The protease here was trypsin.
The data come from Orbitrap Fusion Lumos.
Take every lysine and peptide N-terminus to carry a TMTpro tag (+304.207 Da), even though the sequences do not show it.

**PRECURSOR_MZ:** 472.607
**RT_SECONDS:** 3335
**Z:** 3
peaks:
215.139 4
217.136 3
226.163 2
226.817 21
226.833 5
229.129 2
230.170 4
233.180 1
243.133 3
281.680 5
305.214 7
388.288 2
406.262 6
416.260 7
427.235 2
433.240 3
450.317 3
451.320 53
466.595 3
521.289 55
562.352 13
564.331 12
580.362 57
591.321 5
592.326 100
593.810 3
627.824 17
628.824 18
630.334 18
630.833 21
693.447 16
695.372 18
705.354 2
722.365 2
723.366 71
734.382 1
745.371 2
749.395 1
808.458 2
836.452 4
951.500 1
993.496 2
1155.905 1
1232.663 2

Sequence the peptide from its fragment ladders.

The precursor, m/z 472.607 with charge state 3+, has neutral mass 1414.799 Da.

The y ladder begins at 19.018 (water plus a proton) and is read from the C-terminus:
y1 451.320: +432.302 = K(+304.21)
y2 580.362: +129.042 = E
y3 693.447: +113.085 = L/I
How far from the last y ion to MH+? 722.36 = a gap that this step does not resolve

Here is the b series, read from the N-terminus and starting from a proton (1.007):
b1 406.262: +405.255 = T with the terminal +304.21
b2 521.289: +115.027 = D
b3 592.326: +71.037 = A
b4 723.366: +131.040 = M
b5 836.452: +113.086 = L/I
How far from the last b ion to MH+ minus water? 561.34 = a gap that fits E + K(+304.21) (order open)

The matching peptide is TDAMLEK; 1414.799 Da is its calculated mass. The mass differences alone cannot distinguish L from I.

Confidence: firm
Peaks accounted for:
- y1, 451.320
- y1²⁺, 226.163
- y2, 580.362
- y3, 693.447
- b1, 406.262
- b2, 521.289
- b3, 592.326
- b4, 723.366
- b5, 836.452
- y2-H2O, 562.352
- y2-H2O²⁺, 281.680
- b4-H2O, 705.354
- a3, 564.331
- a4, 695.372
- a5, 808.458
- internal-LE-CO, 215.139
- internal-LE, 243.133
- intact tag, 305.214